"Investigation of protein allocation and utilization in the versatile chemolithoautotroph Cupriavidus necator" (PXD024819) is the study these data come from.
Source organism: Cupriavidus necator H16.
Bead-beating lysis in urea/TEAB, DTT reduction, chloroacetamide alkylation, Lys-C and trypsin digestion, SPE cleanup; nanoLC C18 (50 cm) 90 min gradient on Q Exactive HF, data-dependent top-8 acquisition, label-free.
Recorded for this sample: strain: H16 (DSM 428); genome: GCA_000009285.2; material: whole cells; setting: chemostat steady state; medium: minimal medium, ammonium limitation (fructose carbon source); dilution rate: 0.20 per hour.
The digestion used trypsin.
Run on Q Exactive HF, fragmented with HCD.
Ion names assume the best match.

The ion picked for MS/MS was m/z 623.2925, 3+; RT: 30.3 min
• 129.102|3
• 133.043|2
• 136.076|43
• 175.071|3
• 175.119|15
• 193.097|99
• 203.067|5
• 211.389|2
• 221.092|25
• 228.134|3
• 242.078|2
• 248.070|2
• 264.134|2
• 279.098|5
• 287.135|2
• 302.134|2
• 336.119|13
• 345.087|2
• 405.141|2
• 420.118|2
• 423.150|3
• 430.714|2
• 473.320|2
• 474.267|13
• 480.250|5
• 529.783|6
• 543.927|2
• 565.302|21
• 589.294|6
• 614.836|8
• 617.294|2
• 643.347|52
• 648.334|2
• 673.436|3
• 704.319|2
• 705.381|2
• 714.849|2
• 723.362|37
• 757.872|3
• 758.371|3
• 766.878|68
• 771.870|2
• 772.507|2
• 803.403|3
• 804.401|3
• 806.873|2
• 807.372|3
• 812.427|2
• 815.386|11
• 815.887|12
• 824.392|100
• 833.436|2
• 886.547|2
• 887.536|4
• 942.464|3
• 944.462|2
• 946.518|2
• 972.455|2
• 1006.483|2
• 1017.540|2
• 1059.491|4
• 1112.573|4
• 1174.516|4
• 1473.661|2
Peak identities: 175.119 is y1 +R, 474.267 is y4 +AVE, 589.294 is y5 +D, 704.319 is y6 +D, 430.714 is y7++ +R, 480.250 is y8++ +V, 529.783 is y9++ +V, 565.302 is y10++ +A, 614.836 is y11++ +V, 643.347 is y12++ +G, 723.362 is y13++ +C(cam), 766.878 is y14++ +S, 824.392 is y15++ +D, 221.092 is b2 +GY, 336.119 is b3 +D, 423.150 is b4 +S, 287.135 is y2-NH3, 942.464 is y8-NH3, 1112.573 is y10-NH3, 714.849 is y13-NH3++, 757.872 is y14-H2O++, 758.371 is y14-NH3++, 815.386 is y15-H2O++, 405.141 is b4-H2O, 193.097 is a2, 617.294 is precursor-H2O+++, 175.071 is int. DS-CO, 203.067 is int. DS, 228.134 is int. GVA, 248.070 is int. SC(cam), 279.098 is int. YD, 420.118 is int. DSC(cam)G, 133.043 is immonium C(cam), 136.076 is immonium Y, 815.887 is y15-H2O++ isotope
Sequence: GYDSC(cam)GVAVVRDDAVER
Match probability: 0.99
Modified residues: carbamidomethylation on C5 | Elemental formula: C76H122N24O29S | Share of listed intensity explained: 90% | Protein's organism: Cupriavidus necator | Precursor neutral mass: 1866.856 Da | Order taken from the database: G1-Y2, A14-E16